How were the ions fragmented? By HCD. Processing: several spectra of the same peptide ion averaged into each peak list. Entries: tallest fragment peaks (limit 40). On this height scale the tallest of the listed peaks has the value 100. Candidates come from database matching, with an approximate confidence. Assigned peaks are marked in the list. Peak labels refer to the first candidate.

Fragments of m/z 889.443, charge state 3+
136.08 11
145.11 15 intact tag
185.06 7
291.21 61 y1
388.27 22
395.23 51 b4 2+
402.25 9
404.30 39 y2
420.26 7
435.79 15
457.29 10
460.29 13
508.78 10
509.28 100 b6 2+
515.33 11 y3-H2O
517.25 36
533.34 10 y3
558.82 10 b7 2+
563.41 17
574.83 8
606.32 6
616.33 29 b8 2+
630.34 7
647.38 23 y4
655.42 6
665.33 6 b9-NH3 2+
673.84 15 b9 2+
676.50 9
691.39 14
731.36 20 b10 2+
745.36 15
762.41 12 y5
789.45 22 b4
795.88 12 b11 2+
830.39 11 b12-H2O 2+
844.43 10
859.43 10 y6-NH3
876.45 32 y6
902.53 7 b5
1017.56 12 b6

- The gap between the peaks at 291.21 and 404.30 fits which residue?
  The residue matching the gap of 113.09 is leucine or isoleucine (L/I), residue mass 113.08.

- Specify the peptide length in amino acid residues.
  19 amino acid residues.

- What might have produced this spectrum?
  [iTRAQ4plex]-K[iTRAQ4plex]WADIDVDDDESINDNEIK[iTRAQ4plex]
Posterior probability: 99%

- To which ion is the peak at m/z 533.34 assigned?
  Ion: y3. m/z: 533.34. Corresponds to the last 3 residues (EIK), charge 1+.

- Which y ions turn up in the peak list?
  y1, y2, y3, y4, y5 and y6.

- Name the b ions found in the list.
  b4, b5, b6, b7, b8, b9, b10 and b11.